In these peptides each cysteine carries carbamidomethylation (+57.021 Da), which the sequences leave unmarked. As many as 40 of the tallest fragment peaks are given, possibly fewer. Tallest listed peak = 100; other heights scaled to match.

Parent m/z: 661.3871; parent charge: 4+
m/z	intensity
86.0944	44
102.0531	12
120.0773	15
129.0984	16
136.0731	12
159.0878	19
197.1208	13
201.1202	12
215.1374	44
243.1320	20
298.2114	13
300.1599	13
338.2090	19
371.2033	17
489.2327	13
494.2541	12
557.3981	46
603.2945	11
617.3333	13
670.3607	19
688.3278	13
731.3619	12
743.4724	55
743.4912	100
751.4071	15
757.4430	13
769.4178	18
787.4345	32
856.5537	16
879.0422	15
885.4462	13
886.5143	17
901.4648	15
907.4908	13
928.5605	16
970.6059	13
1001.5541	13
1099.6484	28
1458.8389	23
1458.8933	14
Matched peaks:
- Imm-L/I, 86.0944
- a1, 102.0531
- Imm-Y, 136.0731
- a2, 215.1374
- b2, 243.1320
- int ALL, 298.2114
- b3-H2O, 338.2090
- int PYVE, 489.2327
- y5, 557.3981
- y6, 743.4724
- b8-H2O, 769.4178
- b8, 787.4345
- y7, 856.5537
- y16^2+, 928.5605
- y8, 970.6059
- y9, 1099.6484
- y12, 1458.8389
Proposed peptides:
1. EIISSASVVGLKPYVENIWALLLK, 90%
Formula: C125H204N28O34 | Calculated mass: 2641.5095 Da | Error: +3.7 ppm | Bonds covered: 8 of 23 | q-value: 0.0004 | Protein match: Cullin-associated NEDD8-dissociated protein 1 (CAND1, Q86VP6) | Residues: 915-938 | Organism: Homo sapiens | Order not fixed by the main ion series: E1-I2, I3-V8, V9-K12, P13-V15, A20-K24

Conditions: Taxon: Homo sapiens. Tryptic peptides from 4 µg cell lysate, injected onto 2 m monolithic silica C18 capillary column (100 µm i.d.), 8 h gradient at 500 nL/min, TripleTOF 5600. The sample: material: induced pluripotent stem cells; strain: 32R1-P32. Proteolysis was carried out with trypsin. Measured on TripleTOF 5600.